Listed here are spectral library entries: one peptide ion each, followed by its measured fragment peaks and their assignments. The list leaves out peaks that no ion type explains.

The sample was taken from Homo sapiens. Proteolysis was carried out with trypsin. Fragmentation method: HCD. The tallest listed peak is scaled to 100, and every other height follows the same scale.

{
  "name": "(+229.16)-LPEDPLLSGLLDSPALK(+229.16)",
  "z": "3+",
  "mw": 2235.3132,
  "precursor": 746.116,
  "peaks": {"102.0555": [6, "E immonium"],"185.0923": [6, "internal-SP"],"229.1189": [6, "internal-LD"],"230.1705": [86, "tag ion"],"315.2598": [7, "a1"],"329.2284": [6, "y4^2"],"343.2547": [29, "b1"],"376.2759": [71, "y1"],"489.3603": [25, "y2"],"560.3972": [18, "y3"],"657.4506": [63, "y4"],"684.3771": [100, "b4"],"744.4820": [30, "y5"],"781.4276": [13, "b5"],"859.5076": [19, "y6"],"866.5175": [7, "a6"],"894.5146": [42, "b6"],"955.5672": [6, "y7-NH3"],"972.5931": [8, "y7"],"1007.5939": [6, "b7"],"1094.6327": [6, "b8"],"1151.6498": [17, "b9"]}
}
P(correct): 0.99